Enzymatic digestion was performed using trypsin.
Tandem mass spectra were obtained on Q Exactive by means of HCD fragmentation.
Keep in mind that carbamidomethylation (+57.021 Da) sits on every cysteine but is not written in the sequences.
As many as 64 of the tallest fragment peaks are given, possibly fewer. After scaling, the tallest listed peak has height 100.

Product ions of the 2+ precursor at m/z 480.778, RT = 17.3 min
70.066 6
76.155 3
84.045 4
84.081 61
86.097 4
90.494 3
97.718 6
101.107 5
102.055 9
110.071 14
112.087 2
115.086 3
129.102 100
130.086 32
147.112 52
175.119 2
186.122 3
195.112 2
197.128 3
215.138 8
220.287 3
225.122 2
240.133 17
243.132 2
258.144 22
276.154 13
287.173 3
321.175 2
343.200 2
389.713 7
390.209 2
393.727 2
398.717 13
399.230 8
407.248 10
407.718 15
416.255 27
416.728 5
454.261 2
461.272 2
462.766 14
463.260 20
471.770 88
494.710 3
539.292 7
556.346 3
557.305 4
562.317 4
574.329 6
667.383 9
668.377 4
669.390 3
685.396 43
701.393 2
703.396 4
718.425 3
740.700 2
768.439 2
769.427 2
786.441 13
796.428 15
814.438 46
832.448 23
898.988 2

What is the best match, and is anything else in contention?
ELRTGKEK
P(correct): 0.99

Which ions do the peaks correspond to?
- y1 +K, 147.112
- y2 +E, 276.154
- y4 +GK, 461.272
- y5 +T, 562.317
- y6 +R, 718.425
- y7++ +L, 416.255
- b2 +EL, 243.132
- b3 +R, 399.230
- b5 +TG, 557.305
- b6 +K, 685.396
- b6++, 343.200
- b7 +E, 814.438
- b7++, 407.718
- y1-H2O, 129.102
- y1-NH3, 130.086
- y2-H2O, 258.144
- y6-NH3, 701.393
- y7-H2O++, 407.248
- b2-H2O, 225.122
- b5-H2O, 539.292
- b6-H2O, 667.383
- b6-NH3, 668.377
- b7-H2O, 796.428
- b7-H2O++, 398.717
- a1, 102.055
- a2, 215.138
- a7, 786.441
- precursor-H2O++, 471.770
- int. GK, 186.122
- int. TGK, 287.173
- Imm-E-H2O, 84.045
- Imm-K-NH3, 84.081
- Imm-L/I, 86.097
- Imm-K, 101.107
- Imm-R-NH3, 112.087

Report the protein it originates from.
Fibrinogen alpha chain (FGA, P02671), residues 441 to 448.

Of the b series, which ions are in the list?
b2, b3, b5, b6 and b7.

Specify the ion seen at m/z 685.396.
Ion: b6. m/z: 685.396. Corresponds to the first 6 residues (ELRTGK), charge 1+.

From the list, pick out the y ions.
y1, y2, y4, y5, y6 and y7.